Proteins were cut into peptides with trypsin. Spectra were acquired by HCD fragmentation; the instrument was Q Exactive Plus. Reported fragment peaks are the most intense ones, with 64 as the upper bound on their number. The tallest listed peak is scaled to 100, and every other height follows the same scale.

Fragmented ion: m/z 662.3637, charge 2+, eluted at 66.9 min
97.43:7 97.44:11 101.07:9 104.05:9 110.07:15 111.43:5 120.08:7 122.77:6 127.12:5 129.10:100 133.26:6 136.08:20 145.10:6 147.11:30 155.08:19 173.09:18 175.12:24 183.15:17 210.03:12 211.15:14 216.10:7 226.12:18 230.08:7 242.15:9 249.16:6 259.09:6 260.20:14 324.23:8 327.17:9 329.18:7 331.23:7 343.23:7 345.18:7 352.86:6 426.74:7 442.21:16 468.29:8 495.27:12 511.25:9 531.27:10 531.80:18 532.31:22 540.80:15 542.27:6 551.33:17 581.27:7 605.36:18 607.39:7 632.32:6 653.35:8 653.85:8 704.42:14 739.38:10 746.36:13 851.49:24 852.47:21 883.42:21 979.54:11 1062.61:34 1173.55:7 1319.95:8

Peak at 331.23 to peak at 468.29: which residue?
Delta = 137.06; match: histidine (H) (residue mass 137.06).

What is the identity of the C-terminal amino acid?
K, lysine.

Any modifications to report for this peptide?
No modification to report.

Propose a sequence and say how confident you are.
ATATQFVHHALK (99%)

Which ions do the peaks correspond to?
immonium Q at 101.07 | immonium H at 110.07 | immonium F at 120.08 | y1-H2O at 129.10 | a2 at 145.10 | y1 at 147.11 | b2-H2O at 155.08 | b2 at 173.09 | b3-H2O at 226.12 | y2 at 260.20 | b4-H2O at 327.17 | y3 at 331.23 | b4 at 345.18 | y4 at 468.29 | y9-H2O 2+ at 531.80 | y9-H2O 2+ M+1 at 532.31 | y9 2+ at 540.80 | y5 at 605.36 | precursor-H2O 2+ at 653.35 | precursor-NH3 2+ at 653.85 | y6 at 704.42 | y7 at 851.49 | y8 at 979.54

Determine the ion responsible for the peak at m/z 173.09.
It is b2 at m/z 173.09: the first 2 residues (AT), charge 1+.